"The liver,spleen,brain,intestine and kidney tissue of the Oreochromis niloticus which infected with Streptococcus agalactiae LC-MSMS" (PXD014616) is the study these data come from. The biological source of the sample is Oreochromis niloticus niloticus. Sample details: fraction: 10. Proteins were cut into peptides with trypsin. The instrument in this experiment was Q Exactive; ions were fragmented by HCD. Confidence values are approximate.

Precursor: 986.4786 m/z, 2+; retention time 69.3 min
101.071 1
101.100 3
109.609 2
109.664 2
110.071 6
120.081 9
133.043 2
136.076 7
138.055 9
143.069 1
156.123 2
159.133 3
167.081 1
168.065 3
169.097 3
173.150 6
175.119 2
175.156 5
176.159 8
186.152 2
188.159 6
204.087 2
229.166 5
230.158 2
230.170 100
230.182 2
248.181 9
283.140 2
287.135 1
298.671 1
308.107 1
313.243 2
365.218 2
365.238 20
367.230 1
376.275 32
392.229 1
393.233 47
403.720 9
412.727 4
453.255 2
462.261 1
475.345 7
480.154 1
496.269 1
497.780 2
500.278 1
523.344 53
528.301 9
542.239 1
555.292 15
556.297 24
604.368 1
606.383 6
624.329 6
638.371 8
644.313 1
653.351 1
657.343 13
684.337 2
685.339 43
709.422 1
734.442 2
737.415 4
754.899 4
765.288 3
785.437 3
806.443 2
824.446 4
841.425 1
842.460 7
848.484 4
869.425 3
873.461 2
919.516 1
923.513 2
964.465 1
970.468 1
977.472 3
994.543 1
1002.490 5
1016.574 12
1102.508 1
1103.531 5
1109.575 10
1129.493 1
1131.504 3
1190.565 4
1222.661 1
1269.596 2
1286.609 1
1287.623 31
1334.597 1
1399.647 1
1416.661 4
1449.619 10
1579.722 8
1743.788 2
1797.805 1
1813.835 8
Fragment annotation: 376.275 is y1 +K(+229.16) | 523.344 is y2 +F | 638.371 is y3 +D | 785.437 is y4 +F | 842.460 is y5 +G | 1002.490 is y6 +C(+57.02) | 1103.531 is y7 +T | 1190.565 is y8 +S | 1287.623 is y9 +P | 644.313 is y9++ | 1416.661 is y10 +E | 1579.722 is y11 +Y | 393.233 is b1 +(+229.16)-Y | 556.297 is b2 +Y | 685.339 is b3 +E | 869.425 is b5 +PS | 970.468 is b6 +T | 1334.597 is b9 +C(+57.02)GF | 1449.619 is b10 +D | 824.446 is y5-H2O | 1399.647 is y10-NH3 | 365.238 is a1 | 528.301 is a2 | 657.343 is a3 | 841.425 is a5 | 977.472 is precursor-H2O++ | 480.154 is C(+57.02)GFD internal | 120.081 is Imm-F | 133.043 is Imm-C(cam) | 136.076 is Imm-Y | 230.170 is cleaved tag
Sequence: (+229.16)-YYEPSTC(+57.02)GFDFK(+229.16)
ID confidence: almost certain
Elemental formula: C86[13C]8H132N16[15N]2O26S; Calculated mass: 1970.9490 Da; Precursor mass error: -3.2 ppm; Cleavages seen: 11 of 11; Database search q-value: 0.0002